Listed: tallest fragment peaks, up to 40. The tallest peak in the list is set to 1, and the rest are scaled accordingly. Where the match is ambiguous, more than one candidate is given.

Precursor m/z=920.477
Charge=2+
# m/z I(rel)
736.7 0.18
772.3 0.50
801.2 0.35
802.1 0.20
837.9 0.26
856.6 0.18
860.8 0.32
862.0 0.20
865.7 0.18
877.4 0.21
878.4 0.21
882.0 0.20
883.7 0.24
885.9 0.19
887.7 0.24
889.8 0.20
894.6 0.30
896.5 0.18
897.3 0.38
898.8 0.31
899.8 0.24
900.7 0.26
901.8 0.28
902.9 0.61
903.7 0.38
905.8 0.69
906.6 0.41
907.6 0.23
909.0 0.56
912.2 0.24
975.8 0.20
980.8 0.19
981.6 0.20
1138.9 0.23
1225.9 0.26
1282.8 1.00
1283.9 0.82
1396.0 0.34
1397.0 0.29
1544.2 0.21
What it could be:
- SPIFLGSYDDVEEIKK - firm
PTMs: none
Cleavages seen: 8 of 15
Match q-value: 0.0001
Precursor neutral mass: 1838.939 Da
Identified fragments:
860.8 → y7
975.8 → y8
1138.9 → y9
1225.9 → y10
1282.8 → y11
1396.0 → y12
772.3 → y13++
877.4 → y15++
865.7 → b8
980.8 → b9
862.0 → y7 isotope
1283.9 → y11 isotope
1397.0 → y12 isotope

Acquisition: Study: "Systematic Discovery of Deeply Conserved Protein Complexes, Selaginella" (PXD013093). Biological source: Selaginella moellendorffii. Recorded for this sample: run type: fraction series; material: green tissue; extract: native protein extract, size exclusion chromatography; fraction: SEC fraction 26. The digestion used trypsin. Instrument | Orbitrap Fusion Lumos. The fragment scans are low resolution (about ±0.5 m/z).